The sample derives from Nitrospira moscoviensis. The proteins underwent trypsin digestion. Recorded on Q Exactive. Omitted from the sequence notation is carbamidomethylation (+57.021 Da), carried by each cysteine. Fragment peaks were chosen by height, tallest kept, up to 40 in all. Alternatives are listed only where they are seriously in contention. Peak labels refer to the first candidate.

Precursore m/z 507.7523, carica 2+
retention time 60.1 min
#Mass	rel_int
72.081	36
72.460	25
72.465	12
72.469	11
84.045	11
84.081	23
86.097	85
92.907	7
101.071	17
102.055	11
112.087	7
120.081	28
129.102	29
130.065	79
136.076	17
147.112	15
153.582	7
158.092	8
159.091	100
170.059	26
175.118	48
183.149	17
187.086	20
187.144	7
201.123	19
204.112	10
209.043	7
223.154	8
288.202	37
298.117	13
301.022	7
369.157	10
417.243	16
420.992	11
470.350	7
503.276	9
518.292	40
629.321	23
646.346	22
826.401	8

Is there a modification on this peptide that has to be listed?
Yes. To be listed: cyclisation to pyroglutamate on the N-terminus.

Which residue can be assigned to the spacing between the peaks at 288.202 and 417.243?
The residue matching the gap of 129.041 is glutamate (E), residue mass 129.043.

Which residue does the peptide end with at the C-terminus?
R, arginine.

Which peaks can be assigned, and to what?
159.09  immonium W
86.10  immonium L/I
175.12  y1
518.29  y4
288.20  y2
629.32  y5-NH3
646.35  y5
101.07  immonium Q
417.24  y3
84.05  a1
102.06  immonium E
369.16  b3
158.09  y1-NH3
112.09  immonium R-NH3

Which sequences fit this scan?
[-17.0265]-QAWQTELR
Reliability: 0.99

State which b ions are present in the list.
b3.

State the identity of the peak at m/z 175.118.
m/z 175.118 is assigned as y1, that is, the last residue (R), charge 1+.